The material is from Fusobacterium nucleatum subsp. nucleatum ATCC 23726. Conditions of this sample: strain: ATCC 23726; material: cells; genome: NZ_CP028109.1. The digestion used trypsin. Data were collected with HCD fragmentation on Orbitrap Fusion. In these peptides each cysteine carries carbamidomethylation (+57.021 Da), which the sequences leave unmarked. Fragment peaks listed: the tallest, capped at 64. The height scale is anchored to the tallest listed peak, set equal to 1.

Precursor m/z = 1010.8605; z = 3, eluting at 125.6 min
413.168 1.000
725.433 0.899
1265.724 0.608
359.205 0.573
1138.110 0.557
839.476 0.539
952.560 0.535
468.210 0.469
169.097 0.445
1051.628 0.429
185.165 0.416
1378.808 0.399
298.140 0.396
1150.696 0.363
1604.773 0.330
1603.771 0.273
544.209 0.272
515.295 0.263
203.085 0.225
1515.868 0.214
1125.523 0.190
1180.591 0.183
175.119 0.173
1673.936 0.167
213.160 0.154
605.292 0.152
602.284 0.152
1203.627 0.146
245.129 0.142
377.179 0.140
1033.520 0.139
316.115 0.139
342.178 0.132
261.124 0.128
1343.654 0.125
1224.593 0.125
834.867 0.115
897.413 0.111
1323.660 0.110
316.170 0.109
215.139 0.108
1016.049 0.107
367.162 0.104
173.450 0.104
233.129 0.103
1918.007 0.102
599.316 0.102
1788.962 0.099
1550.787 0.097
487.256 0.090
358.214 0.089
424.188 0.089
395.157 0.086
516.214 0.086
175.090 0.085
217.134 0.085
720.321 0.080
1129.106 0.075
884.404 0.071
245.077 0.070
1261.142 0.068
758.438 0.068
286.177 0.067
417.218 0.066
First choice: VLPAEDMPFLEDGTHLDVVLNPLGVPSR (confident)
Elemental formula: C136H216N34O42S; Mass error: +2.1 ppm; Share of listed intensity explained: 71%; Protein match: DNA-directed RNA polymerase subunit beta (rpoB, Q8RHI6); Species: Fusobacterium nucleatum; Order taken from the database: V1-L2, P3-E5, P8-F9, G13-T14, P22-L23, G24-V25, P26-S27
Peak annotations: 175.119 y_1; 359.205 y_3; 515.295 y_5; 725.433 y_7; 839.476 y_8; 952.560 y_9; 1051.628 y_10; 1150.696 y_11; 1265.724 y_12; 1378.808 y_13; 1515.868 y_14; 758.438 y_14++; 1673.936 y_16; 1788.962 y_17; 1918.007 y_18; 1016.049 y_19++; 1138.110 y_21++; 1203.627 y_22++; 1261.142 y_23++; 213.160 b_2; 342.178 y_3-NH3; 1129.106 y_21-H2O++; 1224.593 b_11-H2O; 185.165 a_2; 169.097 internal PA; 217.134 internal PF-CO; 245.077 internal ED; 245.129 internal PF; 298.140 internal PAE; 316.115 internal AED; 358.214 internal PFL; 413.168 internal PAED; 487.256 internal PFLE; 544.209 internal PAEDM; 602.284 internal PFLED